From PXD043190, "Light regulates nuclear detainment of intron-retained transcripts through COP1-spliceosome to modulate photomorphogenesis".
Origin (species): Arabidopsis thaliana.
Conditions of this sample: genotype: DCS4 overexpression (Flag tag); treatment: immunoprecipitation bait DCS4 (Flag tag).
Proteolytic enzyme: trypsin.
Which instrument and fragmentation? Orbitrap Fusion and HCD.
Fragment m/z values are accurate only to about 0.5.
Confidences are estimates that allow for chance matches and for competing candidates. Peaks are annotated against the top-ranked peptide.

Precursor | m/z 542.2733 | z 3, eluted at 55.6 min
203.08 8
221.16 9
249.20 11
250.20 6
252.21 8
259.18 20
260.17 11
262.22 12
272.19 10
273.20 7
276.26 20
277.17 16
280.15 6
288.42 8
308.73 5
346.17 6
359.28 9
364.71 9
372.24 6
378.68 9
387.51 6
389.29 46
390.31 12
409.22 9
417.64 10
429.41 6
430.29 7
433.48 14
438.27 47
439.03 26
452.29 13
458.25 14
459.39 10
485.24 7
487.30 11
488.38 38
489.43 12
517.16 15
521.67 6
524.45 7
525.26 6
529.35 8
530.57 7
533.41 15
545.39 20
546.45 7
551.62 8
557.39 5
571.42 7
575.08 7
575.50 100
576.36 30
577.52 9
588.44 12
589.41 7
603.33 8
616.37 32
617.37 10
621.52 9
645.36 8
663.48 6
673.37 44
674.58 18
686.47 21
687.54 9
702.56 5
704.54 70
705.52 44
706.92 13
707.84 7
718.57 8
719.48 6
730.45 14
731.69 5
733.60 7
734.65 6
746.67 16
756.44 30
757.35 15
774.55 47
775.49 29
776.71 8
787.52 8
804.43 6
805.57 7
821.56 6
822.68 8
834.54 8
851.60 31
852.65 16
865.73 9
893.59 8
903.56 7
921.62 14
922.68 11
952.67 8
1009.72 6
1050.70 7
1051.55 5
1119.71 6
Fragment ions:
- y_2, 276.26
- y_3, 389.29
- y_4, 488.38
- y_5, 575.50
- y_5^2, 288.42
- y_6, 704.54
- y_7, 851.60
- y_8, 952.67
- y_9, 1009.72
- b_2, 272.19
- b_3, 359.28
- b_4, 545.39
- b_5, 616.37
- b_5^2, 308.73
- b_6, 673.37
- b_7, 774.55
- b_8, 921.62
- b_9, 1050.70
- y_6-H2O, 686.47
- y_7-NH3, 834.54
- b_7-H2O, 756.44
- b_8-H2O, 903.56
- b_8-H2O^2, 452.29
- a_5, 588.44
- y_3 13C, 390.31
- y_4 13C, 489.43
- b_4 13C, 546.45
- y_5 13C, 576.36
- b_5 13C, 617.37
- y_6-H2O 13C, 687.54
- b_7-H2O 13C, 757.35
- b_7 13C, 775.49
- y_7 13C, 852.65
- b_9 13C, 1051.55
Interpretation: RDSWAGTFESVITR (99%)
Formula: C71H109N21O23 | Bond coverage: 11 of 13 | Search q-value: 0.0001 | Neutral mass: 1623.798 Da